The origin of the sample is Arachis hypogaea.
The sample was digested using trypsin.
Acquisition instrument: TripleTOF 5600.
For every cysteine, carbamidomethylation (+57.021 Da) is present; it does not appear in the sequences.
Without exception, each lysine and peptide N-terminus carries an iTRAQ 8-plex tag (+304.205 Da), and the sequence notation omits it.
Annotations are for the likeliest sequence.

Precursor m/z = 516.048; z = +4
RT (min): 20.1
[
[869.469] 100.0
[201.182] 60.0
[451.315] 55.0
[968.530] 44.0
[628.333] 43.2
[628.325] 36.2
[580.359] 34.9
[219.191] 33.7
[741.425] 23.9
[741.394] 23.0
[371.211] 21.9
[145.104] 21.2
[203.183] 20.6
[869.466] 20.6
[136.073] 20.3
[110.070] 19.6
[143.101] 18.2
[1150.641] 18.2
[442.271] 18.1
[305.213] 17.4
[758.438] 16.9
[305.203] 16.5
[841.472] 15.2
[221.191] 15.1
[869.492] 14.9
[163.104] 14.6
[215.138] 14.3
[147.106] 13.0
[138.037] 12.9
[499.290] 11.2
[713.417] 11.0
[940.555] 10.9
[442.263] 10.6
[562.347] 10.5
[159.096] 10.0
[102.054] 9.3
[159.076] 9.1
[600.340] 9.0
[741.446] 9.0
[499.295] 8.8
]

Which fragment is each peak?
y1+ +K (451.315), y2+ +E (580.359), b1+ +H (442.271), b2+ +G (499.295), b3+ +E (628.333), b4+ +I (741.425), b4++ (371.211), b5+ +Q (869.469), b6+ +V (968.530), y2-H2O+ (562.347), b8-H2O+ (1150.641), a3+ (600.340), SA internal (159.076), immonium E (102.054), immonium H (110.070), tag ion (305.213)

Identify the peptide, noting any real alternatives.
#1 HGEIQVLSAEIEK [99%]

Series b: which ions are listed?
b1, b2, b3, b4, b5 and b6.

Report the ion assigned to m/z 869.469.
At m/z 869.469 the ion is b5+, which denotes the first 5 residues (HGEIQ), charge 1+.

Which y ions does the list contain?
y1 and y2.